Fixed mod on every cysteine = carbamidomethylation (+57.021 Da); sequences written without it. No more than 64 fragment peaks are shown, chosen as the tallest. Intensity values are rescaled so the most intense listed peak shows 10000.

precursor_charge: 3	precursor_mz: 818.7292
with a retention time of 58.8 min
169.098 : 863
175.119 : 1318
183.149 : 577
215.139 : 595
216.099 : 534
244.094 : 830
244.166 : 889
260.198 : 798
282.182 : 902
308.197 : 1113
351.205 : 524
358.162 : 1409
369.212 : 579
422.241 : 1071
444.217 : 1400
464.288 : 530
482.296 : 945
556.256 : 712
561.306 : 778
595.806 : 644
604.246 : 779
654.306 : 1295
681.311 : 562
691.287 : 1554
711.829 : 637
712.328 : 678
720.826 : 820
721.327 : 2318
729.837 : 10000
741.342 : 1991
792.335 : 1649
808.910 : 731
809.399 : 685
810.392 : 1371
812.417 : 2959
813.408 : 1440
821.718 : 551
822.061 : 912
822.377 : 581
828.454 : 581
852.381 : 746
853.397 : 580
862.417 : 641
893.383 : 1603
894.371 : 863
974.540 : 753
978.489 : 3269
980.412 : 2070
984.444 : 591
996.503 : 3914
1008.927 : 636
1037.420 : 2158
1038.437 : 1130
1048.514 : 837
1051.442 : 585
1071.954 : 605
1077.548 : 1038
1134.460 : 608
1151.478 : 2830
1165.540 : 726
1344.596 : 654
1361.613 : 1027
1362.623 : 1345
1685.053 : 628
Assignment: APISLSQDPSPPLNGSTTSCGPDR, 99%
Modified residues: only the fixed ones | Molecular formula: C101H164N30O39S | Calculated mass: 2453.1493 Da | Precursor mass error: +6.7 ppm | Backbone bonds with an ion: 15 of 23 | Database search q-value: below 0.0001 | Taxon: Mus musculus
Interpreted peaks:
169.098  b2
175.119  y1
216.099  internal-SQ
244.094  internal-QD
282.182  b3
308.197  internal-PPL
351.205  b4-H2O
369.212  b4
422.241  internal-PPLN
444.217  y4
464.288  b5-H2O
482.296  b5
604.246  y5
681.311  y13(2+)
691.287  y6
720.826  y14-H2O(2+)
721.327  y14-NH3(2+)
729.837  y14(2+)
792.335  y7
812.417  b8
893.383  y8
978.489  b10-H2O
980.412  y9
996.503  b10
1134.460  y11-NH3
1151.478  y11
1344.596  y13-NH3
1361.613  y13
1362.623  y13 M+1

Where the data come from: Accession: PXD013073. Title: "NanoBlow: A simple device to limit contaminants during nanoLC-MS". Organism of origin: Mus musculus. The sample: material: brain tryptic digest; dose: 100 ng peptide injected. Cleaved with trypsin. Fragmentation by HCD; spectra measured on Q Exactive.